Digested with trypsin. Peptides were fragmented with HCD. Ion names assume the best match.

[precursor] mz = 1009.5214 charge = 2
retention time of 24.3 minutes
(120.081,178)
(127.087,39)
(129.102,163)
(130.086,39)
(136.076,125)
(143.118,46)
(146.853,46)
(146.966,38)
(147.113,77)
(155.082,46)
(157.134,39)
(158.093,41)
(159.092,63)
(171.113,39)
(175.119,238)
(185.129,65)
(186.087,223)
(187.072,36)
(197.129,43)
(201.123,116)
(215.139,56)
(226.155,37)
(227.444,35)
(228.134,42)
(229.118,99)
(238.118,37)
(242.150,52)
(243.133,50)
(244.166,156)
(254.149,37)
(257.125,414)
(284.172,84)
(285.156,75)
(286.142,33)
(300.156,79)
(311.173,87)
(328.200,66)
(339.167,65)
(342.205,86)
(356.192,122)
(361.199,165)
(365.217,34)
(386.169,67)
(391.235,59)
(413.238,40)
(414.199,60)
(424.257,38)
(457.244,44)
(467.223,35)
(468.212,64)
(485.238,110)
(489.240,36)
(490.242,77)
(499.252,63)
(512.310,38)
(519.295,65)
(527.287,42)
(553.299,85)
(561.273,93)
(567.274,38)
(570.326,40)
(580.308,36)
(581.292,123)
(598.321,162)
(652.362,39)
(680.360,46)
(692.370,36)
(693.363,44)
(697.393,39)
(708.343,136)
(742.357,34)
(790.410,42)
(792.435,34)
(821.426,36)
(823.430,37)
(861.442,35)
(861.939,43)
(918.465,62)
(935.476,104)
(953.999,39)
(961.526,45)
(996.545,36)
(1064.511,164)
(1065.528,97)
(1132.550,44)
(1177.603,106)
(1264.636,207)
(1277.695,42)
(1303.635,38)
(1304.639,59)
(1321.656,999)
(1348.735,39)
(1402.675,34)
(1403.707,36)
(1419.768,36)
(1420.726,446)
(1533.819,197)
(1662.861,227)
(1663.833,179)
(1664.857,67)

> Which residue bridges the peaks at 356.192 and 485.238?
Between the peaks lies a gap of 129.046, matching glutamate (E), for which the residue mass is 129.043.

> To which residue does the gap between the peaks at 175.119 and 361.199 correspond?
Gap of 186.080 observed, consistent with residue mass 186.079 for tryptophan (W).

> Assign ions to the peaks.
1321.656: y11+, 1420.726: y12+, 257.125: b3+, 175.119: y1+, 1662.861: y14+, 186.087: b2+, 1264.636: y10+, 1533.819: y13+, 120.081: imm F, 361.199: y2+, 1064.511: y8+, 598.321: b6+, 708.343: y5+, 581.292: b6-NH3+, 356.192: b4+, 201.123: int. SL, 485.238: b5+, 1177.603: y9+, 935.476: y7+, 229.118: int. VE, 561.273: y4+, 342.205: int. VEL, 300.156: int. AVE, 490.242: y3+, 285.156: int. NAV, 328.200: a4+, 339.167: b4-NH3+, 468.212: b5-NH3+, 159.092: imm W, 414.199: int. NAVE, 1304.639: y11-NH3+, 215.139: int. EL-CO, 243.133: int. EL, 680.360: b7-NH3+, 143.118: int. AV-CO, 457.244: a5+, 228.134: int. NI, 158.093: a2+, 413.238: int. AVEL, 570.326: a6+, 171.113: int. AV, 697.393: b7+, 1303.635: y11-H2O+, 823.430: b9-H2O+, 580.308: b6-H2O+, 821.426: y6+, 1403.707: y12-NH3+, 467.223: b5-H2O+

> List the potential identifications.
ANAVELVGSLENIFAEWR (98%)

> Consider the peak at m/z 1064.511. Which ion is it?
For m/z 1064.511, the assignment is y8+: the last 8 residues (ENIFAEWR), charge 1+.